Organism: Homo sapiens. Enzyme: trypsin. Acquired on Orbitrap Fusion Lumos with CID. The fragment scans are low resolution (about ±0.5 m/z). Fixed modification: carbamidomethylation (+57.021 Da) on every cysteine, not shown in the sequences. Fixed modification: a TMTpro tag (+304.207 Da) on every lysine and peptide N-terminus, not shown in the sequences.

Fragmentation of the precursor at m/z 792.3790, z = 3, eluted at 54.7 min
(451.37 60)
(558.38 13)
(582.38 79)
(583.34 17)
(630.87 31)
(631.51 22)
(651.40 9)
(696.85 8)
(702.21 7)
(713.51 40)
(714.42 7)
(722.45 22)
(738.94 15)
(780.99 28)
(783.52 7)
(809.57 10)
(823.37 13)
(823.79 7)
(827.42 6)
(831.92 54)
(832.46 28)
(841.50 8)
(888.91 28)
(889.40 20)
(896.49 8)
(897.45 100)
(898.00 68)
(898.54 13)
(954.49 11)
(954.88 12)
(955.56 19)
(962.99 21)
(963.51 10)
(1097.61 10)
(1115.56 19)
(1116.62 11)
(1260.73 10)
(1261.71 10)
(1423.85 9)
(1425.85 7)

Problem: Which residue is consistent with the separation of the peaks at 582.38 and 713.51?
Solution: The observed gap, 131.13, agrees with the residue mass of methionine (M), 131.04.

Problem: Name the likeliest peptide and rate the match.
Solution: STSAASSSNYCNQMMK (0.99)

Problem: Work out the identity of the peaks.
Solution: 451.37 [y1], 582.38 [y2], 713.51 [y3], 841.50 [y4], 955.56 [y5], 1115.56 [y6], 558.38 [y6^2], 696.85 [y8^2], 827.42 [y11^2], 651.40 [b4], 722.45 [b5], 809.57 [b6], 896.49 [b7], 1097.61 [b9], 1260.73 [b10], 630.87 [b10^2], 831.92 [b13^2], 897.45 [b14^2], 962.99 [b15^2], 1261.71 [y7-NH3], 583.34 [y2+i], 714.42 [y3+i], 1116.62 [y6+i]

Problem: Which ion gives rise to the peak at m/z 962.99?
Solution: At m/z 962.99: b15^2, corresponding to the first 15 residues (STSAASSSNYCNQMM), charge 2+.